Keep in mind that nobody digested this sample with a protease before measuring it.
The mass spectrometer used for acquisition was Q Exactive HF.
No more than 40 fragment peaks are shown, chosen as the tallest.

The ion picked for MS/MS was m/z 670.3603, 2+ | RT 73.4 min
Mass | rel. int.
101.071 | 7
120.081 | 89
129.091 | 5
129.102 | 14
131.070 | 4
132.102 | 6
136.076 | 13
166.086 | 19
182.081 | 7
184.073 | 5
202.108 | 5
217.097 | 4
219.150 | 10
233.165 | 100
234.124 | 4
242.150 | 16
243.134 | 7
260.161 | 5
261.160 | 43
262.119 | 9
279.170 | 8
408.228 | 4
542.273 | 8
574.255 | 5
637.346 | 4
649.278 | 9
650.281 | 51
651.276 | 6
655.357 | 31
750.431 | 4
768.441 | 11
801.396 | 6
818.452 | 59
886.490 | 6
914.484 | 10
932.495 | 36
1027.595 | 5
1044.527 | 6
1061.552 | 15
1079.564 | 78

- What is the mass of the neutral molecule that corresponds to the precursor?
  1338.706 Da = 2 × (m/z − 1.00728).

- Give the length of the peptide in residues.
  11 residues long.

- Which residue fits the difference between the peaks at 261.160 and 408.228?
  Spacing 147.068 -> phenylalanine (F), residue mass 147.068.

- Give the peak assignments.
  166.086 = y1+ +F | 279.170 = y2+ +L | 818.452 = y7+ | 932.495 = y8+ +N | 1079.564 = y9+ +F | 261.160 = b2+ +FI | 408.228 = b3+ +F | 1061.552 = b9+ | 914.484 = y8-H2O+ | 1044.527 = b9-NH3+ | 233.165 = a2+ | 234.124 = int. FN-CO | 242.150 = int. QL | 262.119 = int. FN | 101.071 = imm(Q) | 120.081 = imm(F)

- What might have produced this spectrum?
  FIFNPRTGQLF
Match confidence: firm
Alternatives: nothing close